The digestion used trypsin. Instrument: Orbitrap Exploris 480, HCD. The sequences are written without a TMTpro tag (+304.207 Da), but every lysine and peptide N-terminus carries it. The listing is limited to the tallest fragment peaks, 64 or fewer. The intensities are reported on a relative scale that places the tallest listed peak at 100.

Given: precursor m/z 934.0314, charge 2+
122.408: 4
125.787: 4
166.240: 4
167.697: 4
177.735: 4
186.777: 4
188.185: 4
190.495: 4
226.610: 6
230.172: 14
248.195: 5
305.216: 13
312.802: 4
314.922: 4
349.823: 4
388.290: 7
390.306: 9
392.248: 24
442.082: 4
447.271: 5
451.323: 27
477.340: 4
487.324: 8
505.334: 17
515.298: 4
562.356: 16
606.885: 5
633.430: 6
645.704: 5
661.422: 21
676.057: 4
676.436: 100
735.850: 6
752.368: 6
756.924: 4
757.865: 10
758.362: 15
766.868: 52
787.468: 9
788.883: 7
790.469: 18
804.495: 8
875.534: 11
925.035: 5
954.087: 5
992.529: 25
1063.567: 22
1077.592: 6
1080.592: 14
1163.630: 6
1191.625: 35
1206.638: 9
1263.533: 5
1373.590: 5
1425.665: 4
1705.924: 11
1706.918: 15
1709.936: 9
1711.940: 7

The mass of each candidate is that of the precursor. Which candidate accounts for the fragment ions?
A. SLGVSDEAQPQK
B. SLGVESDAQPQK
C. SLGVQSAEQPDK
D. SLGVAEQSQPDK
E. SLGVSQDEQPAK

Answer: B
b and y ion matches: 12 for A, 14 for B, 6 for C, 6 for D and 6 for E.

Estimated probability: 0.99
Peak identities:
305.216,whole tag
392.248,b1
451.323,y1
477.340,a2
487.324,b2-H2O
505.334,b2
562.356,b3
633.430,a4
661.422,b4
676.436,y3
787.468,y4-NH3
790.469,b5
804.495,y4
875.534,y5
992.529,b7
1063.567,b8
1077.592,y7
1163.630,a9
1191.625,b9
1206.638,y8